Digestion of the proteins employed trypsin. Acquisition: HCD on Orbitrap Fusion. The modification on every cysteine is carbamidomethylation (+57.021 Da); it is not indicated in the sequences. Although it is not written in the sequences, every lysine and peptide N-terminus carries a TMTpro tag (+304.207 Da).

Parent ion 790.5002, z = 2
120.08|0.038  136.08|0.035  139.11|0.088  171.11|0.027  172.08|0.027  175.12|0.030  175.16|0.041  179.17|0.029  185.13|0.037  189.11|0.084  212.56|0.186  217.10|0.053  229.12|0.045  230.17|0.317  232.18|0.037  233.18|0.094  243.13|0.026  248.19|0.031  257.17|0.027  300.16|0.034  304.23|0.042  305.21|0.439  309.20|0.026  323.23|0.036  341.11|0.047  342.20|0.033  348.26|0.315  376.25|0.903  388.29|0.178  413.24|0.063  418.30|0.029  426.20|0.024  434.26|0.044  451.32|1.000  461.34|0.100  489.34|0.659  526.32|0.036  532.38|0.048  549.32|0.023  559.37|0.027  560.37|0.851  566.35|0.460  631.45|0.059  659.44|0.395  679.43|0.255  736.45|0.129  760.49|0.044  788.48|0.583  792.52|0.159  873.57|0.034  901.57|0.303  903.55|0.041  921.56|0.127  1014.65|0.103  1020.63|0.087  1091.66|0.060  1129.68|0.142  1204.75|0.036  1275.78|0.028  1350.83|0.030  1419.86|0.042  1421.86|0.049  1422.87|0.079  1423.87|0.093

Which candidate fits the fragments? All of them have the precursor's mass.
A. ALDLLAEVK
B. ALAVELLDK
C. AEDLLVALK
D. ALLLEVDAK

Answer: B
Per candidate, the matched b and y ions number 8 for A, 16 for B, 4 for C and 7 for D.

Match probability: 0.99
Fragment annotation: y_1 at 451.32 | y_2 at 566.35 | y_3 at 679.43 | y_4 at 792.52 | y_5 at 921.56 | y_6 at 1020.63 | y_7 at 1091.66 | y_8 at 1204.75 | b_1 at 376.25 | b_2 at 489.34 | b_3 at 560.37 | b_4 at 659.44 | b_5 at 788.48 | b_6 at 901.57 | b_7 at 1014.65 | b_8 at 1129.68 | y_2-NH3 at 549.32 | y_5-H2O at 903.55 | a_1 at 348.26 | a_2 at 461.34 | a_3 at 532.38 | a_4 at 631.45 | a_5 at 760.49 | a_6 at 873.57 | AV internal at 171.11 | LA internal at 185.13 | VE internal at 229.12 | EL internal at 243.13 | AVE internal at 300.16 | VEL internal at 342.20 | LAVE internal at 413.24 | whole tag at 305.21